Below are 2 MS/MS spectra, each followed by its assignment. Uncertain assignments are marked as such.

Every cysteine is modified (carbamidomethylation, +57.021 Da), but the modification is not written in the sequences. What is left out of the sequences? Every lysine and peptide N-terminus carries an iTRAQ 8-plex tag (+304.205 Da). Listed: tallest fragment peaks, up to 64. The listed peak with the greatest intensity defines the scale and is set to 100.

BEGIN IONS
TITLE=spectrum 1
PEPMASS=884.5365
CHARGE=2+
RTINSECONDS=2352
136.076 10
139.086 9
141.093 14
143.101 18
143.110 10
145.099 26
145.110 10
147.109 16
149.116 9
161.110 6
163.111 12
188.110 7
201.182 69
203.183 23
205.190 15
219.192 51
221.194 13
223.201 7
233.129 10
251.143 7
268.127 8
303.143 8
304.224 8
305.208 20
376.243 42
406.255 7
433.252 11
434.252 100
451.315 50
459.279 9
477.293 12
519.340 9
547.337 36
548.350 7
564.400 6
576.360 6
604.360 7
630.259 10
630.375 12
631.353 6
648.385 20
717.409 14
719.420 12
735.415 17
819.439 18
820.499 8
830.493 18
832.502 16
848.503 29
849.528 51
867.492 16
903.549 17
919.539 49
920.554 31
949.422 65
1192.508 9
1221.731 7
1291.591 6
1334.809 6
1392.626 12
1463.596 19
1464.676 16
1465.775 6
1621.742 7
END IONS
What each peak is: 451.32 y1; 564.40 y2; 849.53 y5; 1221.73 y9; 1334.81 y10; 434.25 b1; 547.34 b2; 648.39 b3; 735.42 b4; 848.50 b5; 919.54 b6; 832.50 y5-17; 903.55 y6-17; 630.38 b3-18; 717.41 b4-18; 830.49 b5-18; 406.26 a1; 519.34 a2; 820.50 a5
Best candidate: EITSLAPSTIK - 65% / EITSLAPSTLK - 35%
Mass alone cannot separate the I and L versions.

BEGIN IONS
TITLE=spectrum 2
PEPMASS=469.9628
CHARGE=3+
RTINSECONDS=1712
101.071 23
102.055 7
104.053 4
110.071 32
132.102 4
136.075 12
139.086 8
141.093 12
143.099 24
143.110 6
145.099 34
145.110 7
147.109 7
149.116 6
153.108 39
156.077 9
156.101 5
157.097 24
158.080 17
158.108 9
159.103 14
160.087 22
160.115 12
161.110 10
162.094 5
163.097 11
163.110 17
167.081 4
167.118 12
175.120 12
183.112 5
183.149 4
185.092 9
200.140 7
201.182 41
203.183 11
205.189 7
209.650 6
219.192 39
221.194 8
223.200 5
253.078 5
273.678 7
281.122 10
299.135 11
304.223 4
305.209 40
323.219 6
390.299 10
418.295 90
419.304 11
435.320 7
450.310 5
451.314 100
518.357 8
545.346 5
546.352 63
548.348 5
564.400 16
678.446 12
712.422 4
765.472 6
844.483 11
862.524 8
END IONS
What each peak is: 451.31 y1; 564.40 y2; 678.45 y3; 765.47 y4; 862.52 y5; 418.30 b1; 546.35 b2; 844.48 b5; 712.42 b4-18; 390.30 a1; 518.36 a2; 281.12 int PSN-18; 299.14 int PSN; 101.07 Imm-Q; 305.21 intact tag
Best candidate: LQPSNIK - 70% / IQPSNLK - 25%
Mass alone cannot separate the I and L versions.

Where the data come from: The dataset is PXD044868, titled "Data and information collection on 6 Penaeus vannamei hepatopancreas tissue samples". Sampled organism(s): Penaeus vannamei. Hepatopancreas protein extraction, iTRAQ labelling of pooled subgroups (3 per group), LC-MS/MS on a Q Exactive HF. Enzyme: trypsin. Note that the instrument was Q Exactive HF.